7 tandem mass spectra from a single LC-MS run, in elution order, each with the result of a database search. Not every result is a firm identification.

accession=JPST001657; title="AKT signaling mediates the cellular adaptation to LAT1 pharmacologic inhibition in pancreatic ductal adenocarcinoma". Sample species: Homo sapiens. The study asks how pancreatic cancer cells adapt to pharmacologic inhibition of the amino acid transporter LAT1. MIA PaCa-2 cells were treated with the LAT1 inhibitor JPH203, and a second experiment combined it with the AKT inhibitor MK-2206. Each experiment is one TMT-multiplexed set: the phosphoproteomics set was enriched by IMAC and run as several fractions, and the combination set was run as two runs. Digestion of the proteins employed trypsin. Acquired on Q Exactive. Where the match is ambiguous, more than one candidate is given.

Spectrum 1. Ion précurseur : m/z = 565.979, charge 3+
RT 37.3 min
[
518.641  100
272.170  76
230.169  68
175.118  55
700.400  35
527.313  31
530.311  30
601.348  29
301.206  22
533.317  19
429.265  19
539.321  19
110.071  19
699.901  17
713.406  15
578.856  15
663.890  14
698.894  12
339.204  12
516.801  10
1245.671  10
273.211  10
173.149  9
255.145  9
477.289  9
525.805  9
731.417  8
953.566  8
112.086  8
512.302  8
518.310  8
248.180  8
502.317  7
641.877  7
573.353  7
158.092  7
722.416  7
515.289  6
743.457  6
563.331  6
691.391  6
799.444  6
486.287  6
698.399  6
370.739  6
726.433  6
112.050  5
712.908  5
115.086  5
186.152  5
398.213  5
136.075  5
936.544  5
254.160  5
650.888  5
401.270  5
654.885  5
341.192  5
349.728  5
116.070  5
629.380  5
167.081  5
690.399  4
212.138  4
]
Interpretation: (tmt)-AQTAPTK(tmt)TS(ph)PR
Match probability: 99%
Other candidates: none
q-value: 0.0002 | Order not fixed by the main ion series: none
Peaks accounted for:
175.118 y1
272.170 y2
301.206 b1
429.265 b2
530.311 b3
601.348 b4
698.399 b5
799.444 b6
578.856 b7(2+)
629.380 b8(2+)
158.092 y1-17
254.160 y2-18
255.145 y2-17
341.192 y3-98
512.302 b3-18
663.890 b9-98(2+)
273.211 a1
401.270 a2
502.317 a3
573.353 a4
533.317 precursor-98(3+)
112.086 R-17 immonium
230.169 whole tag

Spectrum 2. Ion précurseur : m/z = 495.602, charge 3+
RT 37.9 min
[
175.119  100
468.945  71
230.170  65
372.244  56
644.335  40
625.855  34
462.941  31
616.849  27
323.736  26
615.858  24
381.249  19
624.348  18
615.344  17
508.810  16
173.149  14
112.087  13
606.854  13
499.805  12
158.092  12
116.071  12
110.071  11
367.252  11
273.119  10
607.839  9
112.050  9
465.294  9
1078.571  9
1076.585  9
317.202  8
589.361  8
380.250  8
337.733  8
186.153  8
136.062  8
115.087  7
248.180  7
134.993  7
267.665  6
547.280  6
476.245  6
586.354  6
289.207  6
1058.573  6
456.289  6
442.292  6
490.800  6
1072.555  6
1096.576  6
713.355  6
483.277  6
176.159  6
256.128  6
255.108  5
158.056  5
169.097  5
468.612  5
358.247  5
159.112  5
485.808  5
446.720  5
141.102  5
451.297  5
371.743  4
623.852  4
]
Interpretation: (tmt)-SK(tmt)S(ph)PASVDR
Match probability: 99%
Other candidates: none
Order not fixed by the main ion series: V7-D8
Peaks accounted for:
175.119 y1
476.245 y4
547.280 y5
644.335 y6
317.202 b1
337.733 b2(2+)
1096.576 b6
158.092 y1-17
273.119 y2-17
713.355 y7-98
372.244 b3-98(2+)
456.289 b5-98(2+)
1078.571 b6-18
499.805 b6-98(2+)
606.854 b8-98(2+)
289.207 a1
462.941 precursor-98(3+)
256.128 int. PAS
112.087 R-17 immonium
230.170 whole tag

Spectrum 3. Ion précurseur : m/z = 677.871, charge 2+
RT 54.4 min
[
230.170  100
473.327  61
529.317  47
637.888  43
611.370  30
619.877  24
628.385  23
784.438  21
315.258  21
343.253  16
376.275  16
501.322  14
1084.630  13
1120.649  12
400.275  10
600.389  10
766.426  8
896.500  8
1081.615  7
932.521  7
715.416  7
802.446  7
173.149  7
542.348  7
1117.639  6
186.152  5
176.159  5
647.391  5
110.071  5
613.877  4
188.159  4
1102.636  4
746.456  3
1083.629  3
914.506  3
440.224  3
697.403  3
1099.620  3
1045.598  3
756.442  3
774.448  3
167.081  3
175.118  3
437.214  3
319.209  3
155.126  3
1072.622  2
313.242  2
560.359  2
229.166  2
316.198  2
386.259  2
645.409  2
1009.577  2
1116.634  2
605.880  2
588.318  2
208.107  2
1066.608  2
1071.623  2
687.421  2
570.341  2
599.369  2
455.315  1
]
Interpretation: (tmt)-IGEVSS(ph)PK(tmt)
Match probability: 95%
Other candidates: none
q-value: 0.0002 | Order not fixed by the main ion series: none
Peaks accounted for:
376.275 y1
473.327 y2
343.253 b1
400.275 b2
529.317 b3
628.385 b4
715.416 b5
455.315 y2-18
542.348 y3-98
914.506 y7-98
697.403 b5-18
784.438 b6-98
315.258 a1
501.322 a3
600.389 a4
687.421 a5
230.170 whole tag

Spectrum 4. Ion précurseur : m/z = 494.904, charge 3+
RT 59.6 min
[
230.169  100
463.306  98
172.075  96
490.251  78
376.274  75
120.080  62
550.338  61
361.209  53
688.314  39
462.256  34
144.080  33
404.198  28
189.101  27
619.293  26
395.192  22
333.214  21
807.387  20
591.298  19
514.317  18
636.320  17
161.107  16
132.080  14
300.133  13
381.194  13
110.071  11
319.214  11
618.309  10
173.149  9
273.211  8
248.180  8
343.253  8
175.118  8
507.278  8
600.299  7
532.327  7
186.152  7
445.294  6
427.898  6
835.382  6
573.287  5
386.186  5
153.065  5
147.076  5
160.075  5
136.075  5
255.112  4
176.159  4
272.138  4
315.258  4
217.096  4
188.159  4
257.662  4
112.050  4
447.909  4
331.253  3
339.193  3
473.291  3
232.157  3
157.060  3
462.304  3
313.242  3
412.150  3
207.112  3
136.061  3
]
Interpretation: (tmt)-MEES(ph)FSSK(tmt)
Match probability: 99%
Other candidates: none
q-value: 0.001 | Order not fixed by the main ion series: S4-F5
Peaks accounted for:
376.274 y1
463.306 y2
232.157 y2(2+)
550.338 y3
361.209 b1
490.251 b2
619.293 b3
445.294 y2-18
532.327 y3-18
688.314 b4-98
835.382 b5-98
333.214 a1
462.256 a2
591.298 a3
120.080 F immonium
230.169 whole tag

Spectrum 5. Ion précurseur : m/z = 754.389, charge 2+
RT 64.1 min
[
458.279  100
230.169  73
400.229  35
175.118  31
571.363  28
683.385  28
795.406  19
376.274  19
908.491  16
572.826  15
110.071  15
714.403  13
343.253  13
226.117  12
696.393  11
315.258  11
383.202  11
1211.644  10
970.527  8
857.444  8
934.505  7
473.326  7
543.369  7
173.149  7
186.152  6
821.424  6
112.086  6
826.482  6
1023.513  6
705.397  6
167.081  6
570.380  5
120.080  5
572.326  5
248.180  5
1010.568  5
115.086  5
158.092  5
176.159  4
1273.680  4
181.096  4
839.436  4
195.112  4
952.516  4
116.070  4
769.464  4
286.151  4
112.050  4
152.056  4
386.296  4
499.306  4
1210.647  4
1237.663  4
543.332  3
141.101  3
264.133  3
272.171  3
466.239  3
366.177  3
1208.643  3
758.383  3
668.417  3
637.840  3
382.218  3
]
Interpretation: (tmt)-LDIPTGTT(ph)PQR
Match probability: 95%
Other candidates: (tmt)-LDIPTGT(ph)TPQR (5%)
Order not fixed by the main ion series: T7-T8, P9-Q10
Peaks accounted for for the leading candidate:
175.118 y1
400.229 y3
343.253 b1
458.279 b2
571.363 b3
668.417 b4
769.464 b5
826.482 b6
158.092 y1-17
286.151 y2-17
382.218 y3-18
383.202 y3-17
839.436 y8-98
952.516 y9-98
1010.568 b8-98
315.258 a1
543.369 a3
705.397 precursor-98(2+)
226.117 int. PQ
112.086 R-17 immonium
230.169 whole tag

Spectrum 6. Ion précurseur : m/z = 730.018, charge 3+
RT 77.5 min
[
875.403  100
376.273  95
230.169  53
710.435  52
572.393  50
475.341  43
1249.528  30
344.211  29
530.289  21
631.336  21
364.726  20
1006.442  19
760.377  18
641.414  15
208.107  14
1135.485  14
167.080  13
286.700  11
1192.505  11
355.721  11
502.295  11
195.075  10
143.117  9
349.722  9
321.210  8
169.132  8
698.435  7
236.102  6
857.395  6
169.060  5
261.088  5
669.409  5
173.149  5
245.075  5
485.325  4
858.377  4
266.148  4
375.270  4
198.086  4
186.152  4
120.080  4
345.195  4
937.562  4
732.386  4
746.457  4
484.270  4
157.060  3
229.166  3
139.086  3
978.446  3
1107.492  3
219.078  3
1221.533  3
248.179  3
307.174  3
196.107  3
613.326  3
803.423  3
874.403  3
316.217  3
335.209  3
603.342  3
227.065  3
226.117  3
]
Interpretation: (tmt)-NWTEDMEGGISS(ph)PVK(tmt)
Match probability: 98%
Other candidates: none
Order not fixed by the main ion series: I10-S12
Peaks accounted for:
376.273 y1
475.341 y2
572.393 y3
286.700 y3(2+)
344.211 b1
530.289 b2
631.336 b3
760.377 b4
875.403 b5
1006.442 b6
1135.485 b7
1192.505 b8
1249.528 b9
641.414 y4-98
321.210 y4-98(2+)
364.726 y5-98(2+)
613.326 b3-18
857.395 b5-18
858.377 b5-17
316.217 a1
502.295 a2
603.342 a3
732.386 a4
978.446 a6
1107.492 a7
1221.533 a9
227.065 int. ED-18
245.075 int. ED
261.088 int. ME
230.169 whole tag

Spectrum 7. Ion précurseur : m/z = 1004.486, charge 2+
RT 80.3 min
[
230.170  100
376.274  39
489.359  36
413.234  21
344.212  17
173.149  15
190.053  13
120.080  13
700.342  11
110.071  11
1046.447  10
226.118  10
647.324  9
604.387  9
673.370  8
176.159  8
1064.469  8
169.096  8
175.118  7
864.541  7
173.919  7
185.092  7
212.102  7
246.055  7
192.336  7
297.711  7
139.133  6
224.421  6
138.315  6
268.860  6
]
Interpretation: (tmt)-NS(ph)SEASSGDFLDLK(tmt)
Match probability: 65%
Other candidates: (tmt)-NSSEAS(ph)SGDFLDLK(tmt) (15%); (tmt)-NSS(ph)EASSGDFLDLK(tmt) (10%); (tmt)-NSSEASS(ph)GDFLDLK(tmt) (10%)
Peaks accounted for for the leading candidate:
376.274 y1
489.359 y2
604.387 y3
864.541 y5
344.212 b1
413.234 b2-98
700.342 b5-98
1046.447 b9-98
120.080 F immonium
230.170 whole tag